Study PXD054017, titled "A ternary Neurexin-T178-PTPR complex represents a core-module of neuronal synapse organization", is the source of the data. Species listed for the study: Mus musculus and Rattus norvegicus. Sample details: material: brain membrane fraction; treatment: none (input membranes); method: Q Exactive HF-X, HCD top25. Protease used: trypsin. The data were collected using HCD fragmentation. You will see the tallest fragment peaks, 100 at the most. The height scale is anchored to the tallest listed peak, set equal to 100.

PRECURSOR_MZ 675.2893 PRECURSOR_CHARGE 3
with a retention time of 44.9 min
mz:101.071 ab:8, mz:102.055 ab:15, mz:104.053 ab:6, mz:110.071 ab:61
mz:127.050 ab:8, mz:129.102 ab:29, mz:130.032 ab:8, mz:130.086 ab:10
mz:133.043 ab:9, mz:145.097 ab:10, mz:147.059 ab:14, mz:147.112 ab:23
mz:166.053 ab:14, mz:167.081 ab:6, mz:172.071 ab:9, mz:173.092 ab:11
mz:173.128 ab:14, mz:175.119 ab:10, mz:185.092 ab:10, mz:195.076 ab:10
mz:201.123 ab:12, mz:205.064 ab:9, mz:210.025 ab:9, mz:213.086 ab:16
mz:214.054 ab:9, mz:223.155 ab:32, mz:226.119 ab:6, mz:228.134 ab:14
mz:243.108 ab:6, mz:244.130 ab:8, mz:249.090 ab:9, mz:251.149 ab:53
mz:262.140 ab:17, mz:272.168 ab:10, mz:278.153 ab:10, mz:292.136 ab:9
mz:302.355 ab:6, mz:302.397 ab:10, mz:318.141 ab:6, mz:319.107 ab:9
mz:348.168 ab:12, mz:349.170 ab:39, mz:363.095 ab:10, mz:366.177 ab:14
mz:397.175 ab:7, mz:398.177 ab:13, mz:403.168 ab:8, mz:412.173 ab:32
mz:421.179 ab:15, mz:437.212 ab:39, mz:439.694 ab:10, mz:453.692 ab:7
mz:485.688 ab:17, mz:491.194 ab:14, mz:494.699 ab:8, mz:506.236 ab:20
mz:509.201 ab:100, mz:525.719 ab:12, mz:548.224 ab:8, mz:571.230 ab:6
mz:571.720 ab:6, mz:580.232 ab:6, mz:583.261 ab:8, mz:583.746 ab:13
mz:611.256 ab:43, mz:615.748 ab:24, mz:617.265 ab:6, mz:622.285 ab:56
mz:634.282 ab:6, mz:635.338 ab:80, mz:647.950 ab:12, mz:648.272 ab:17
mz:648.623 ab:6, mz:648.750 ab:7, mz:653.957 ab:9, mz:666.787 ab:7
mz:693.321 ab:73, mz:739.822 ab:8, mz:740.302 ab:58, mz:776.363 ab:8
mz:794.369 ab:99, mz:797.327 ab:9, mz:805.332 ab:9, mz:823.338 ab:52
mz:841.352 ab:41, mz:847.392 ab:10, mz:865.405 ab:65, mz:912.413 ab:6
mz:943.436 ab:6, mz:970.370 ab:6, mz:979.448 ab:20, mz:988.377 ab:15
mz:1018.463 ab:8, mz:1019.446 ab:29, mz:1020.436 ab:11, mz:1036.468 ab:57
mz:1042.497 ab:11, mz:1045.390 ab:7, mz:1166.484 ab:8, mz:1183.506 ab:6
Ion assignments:
mz,ion
147.11,y(1)
262.14,y(2)
349.17,y(3)
509.20,y(4)
622.29,y(5)
693.32,y(6)
794.37,y(7)
865.41,y(8)
979.45,y(9)
1036.47,y(10)
1183.51,y(11)
251.15,b(2)
366.18,b(3)
437.21,b(4)
611.26,b(5)
740.30,b(6)
841.35,b(7)
421.18,b(7)++
988.38,b(8)
494.70,b(8)++
580.23,b(10)++
615.75,b(11)++
129.10,y(1)-H2O
130.09,y(1)-NH3
244.13,y(2)-H2O
491.19,y(4)-H2O
776.36,y(7)-H2O
847.39,y(8)-H2O
1018.46,y(10)-H2O
1019.45,y(10)-NH3
1166.48,y(11)-NH3
583.75,y(11)-NH3++
348.17,b(3)-H2O
823.34,b(7)-H2O
412.17,b(7)-H2O++
970.37,b(8)-H2O
485.69,b(8)-H2O++
571.72,b(10)-NH3++
223.16,a(2)
583.26,a(5)
653.96,parent-CH4SO+++
145.10,int AT-CO
172.07,int GN
173.09,int AT
205.06,int M[Oxidation]G
243.11,int GNA
249.09,int TM[Oxidation]
319.11,int M[Oxidation]GN
363.10,int C[Carbamidomethyl]SD
102.06,Imm-E
104.05,Imm-M
110.07,Imm-H
133.04,Imm-C(cam)
1020.44,y(10)-NH3 isotope
First choice: HLDAC[Propionamide]ETM[Oxidation]GNATAIC[Carbamidomethyl]SDK
Confidence in the match: high
Formula: C79H130N24O32S3
Mass error: +0.8 ppm
Backbone bonds with an ion: 16 of 17
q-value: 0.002